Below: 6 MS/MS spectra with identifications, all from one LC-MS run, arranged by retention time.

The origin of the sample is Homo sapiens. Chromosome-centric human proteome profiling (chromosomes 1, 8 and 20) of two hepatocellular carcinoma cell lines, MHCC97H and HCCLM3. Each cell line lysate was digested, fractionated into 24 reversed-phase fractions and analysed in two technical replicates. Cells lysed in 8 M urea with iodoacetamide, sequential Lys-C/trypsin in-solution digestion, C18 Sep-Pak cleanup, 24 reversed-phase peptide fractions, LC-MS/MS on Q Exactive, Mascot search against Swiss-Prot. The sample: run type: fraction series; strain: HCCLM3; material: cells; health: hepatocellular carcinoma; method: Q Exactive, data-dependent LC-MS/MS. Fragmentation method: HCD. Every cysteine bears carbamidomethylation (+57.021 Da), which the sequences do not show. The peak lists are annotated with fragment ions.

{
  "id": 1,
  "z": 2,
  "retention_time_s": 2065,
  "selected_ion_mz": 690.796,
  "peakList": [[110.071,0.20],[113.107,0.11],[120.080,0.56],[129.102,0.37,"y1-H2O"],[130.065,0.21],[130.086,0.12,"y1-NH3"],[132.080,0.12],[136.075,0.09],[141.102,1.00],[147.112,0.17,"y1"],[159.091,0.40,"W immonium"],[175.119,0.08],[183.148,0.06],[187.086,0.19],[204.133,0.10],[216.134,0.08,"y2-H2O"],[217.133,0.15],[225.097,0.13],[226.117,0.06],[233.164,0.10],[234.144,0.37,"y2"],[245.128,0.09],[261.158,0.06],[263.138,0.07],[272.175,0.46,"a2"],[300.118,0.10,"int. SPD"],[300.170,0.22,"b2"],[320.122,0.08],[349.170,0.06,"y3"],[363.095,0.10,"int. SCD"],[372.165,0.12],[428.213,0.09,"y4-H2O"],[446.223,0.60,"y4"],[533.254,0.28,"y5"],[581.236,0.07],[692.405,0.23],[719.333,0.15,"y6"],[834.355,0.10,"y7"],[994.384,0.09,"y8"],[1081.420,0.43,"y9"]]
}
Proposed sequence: IWSCDWSPDSK
Chance of being right: 0.99
Precursor neutral mass: 1379.577 Da

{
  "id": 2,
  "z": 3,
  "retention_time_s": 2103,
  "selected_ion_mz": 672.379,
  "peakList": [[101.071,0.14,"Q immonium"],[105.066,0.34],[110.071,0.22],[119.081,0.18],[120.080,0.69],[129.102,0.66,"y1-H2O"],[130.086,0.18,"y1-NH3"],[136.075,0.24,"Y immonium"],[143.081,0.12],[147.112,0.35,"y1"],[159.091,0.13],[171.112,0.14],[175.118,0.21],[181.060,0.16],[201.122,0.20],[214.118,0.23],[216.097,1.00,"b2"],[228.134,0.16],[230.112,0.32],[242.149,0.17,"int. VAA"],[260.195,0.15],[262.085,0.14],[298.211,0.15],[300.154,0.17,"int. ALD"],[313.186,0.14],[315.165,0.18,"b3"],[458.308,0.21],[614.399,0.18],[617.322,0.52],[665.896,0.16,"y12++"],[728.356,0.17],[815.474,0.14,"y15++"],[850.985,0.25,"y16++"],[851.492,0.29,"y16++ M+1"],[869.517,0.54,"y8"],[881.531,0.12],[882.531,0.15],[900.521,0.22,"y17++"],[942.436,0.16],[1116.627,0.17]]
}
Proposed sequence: SQVAALDLGYKPGVEAIRK
Chance of being right: 0.90
Precursor neutral mass: 2014.115 Da

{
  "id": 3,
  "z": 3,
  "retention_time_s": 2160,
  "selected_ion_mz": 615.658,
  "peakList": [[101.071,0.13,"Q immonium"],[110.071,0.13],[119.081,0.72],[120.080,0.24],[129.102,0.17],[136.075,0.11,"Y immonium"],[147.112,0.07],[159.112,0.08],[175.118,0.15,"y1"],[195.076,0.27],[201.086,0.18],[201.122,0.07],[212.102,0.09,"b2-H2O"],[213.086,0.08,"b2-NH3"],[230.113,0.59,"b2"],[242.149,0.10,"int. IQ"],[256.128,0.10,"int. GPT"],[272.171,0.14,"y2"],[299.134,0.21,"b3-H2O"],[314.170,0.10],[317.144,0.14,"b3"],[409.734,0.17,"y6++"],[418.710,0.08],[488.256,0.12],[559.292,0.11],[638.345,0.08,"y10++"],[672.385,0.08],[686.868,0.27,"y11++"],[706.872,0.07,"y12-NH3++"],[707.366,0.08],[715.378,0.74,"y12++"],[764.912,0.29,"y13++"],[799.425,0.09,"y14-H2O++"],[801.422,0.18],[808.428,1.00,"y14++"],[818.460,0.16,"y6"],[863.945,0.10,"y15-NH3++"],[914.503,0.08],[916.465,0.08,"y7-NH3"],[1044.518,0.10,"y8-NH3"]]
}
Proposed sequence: TQSVGPTIQDYLNRPR
Chance of being right: 0.99
Precursor neutral mass: 1843.952 Da

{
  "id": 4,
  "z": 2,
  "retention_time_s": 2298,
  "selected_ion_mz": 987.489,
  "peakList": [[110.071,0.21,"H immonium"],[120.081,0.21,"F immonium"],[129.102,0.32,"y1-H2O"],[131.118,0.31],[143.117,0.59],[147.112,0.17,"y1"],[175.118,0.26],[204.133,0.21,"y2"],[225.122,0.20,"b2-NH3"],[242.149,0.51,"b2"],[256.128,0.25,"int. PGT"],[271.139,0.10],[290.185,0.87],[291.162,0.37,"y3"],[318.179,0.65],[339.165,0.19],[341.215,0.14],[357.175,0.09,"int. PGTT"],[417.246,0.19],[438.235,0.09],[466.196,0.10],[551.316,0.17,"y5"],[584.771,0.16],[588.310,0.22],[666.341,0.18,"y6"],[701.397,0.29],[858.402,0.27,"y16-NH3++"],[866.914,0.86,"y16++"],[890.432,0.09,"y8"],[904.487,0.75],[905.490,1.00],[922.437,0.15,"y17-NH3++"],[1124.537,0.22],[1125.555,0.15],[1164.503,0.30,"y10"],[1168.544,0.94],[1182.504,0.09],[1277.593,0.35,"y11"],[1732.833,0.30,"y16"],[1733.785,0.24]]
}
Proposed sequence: IQPGTTVLNCSHDFLSGK
Chance of being right: 0.99
Precursor neutral mass: 1972.963 Da

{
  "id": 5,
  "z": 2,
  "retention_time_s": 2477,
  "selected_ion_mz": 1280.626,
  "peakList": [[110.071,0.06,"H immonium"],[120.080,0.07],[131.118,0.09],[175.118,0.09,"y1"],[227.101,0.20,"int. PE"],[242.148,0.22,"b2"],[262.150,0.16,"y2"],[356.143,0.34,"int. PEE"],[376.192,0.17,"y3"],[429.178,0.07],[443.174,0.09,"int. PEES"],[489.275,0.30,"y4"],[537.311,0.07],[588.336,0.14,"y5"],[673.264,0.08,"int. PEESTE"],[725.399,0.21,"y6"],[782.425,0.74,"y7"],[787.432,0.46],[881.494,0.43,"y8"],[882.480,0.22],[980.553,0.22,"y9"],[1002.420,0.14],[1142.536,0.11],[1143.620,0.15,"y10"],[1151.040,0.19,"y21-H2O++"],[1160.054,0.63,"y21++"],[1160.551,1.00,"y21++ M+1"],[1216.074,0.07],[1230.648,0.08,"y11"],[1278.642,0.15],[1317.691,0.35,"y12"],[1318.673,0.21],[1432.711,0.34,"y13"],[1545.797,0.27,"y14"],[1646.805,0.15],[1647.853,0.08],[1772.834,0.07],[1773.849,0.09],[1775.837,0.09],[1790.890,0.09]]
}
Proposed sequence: LQPEESTETLDSSYVVGHVLNSR
Chance of being right: 0.99
Precursor neutral mass: 2559.237 Da

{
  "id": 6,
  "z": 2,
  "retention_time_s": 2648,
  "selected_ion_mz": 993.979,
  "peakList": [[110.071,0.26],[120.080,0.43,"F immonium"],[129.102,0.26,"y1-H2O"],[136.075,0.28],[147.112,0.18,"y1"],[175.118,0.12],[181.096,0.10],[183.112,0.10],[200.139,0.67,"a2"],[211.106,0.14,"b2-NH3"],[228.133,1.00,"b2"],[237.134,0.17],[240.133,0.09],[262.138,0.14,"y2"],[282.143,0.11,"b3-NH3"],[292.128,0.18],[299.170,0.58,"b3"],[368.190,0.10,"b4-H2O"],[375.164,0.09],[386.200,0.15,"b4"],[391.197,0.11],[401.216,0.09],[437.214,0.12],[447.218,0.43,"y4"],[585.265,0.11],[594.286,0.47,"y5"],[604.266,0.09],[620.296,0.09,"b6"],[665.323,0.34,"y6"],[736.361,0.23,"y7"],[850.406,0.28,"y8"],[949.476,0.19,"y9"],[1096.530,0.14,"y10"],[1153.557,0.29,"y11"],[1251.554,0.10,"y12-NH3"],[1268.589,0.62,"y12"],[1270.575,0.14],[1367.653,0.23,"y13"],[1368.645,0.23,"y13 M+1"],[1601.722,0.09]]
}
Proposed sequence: NLASSFVN[Deamidated]GFVNAAFGQDK
Chance of being right: 0.99
Precursor neutral mass: 1985.943 Da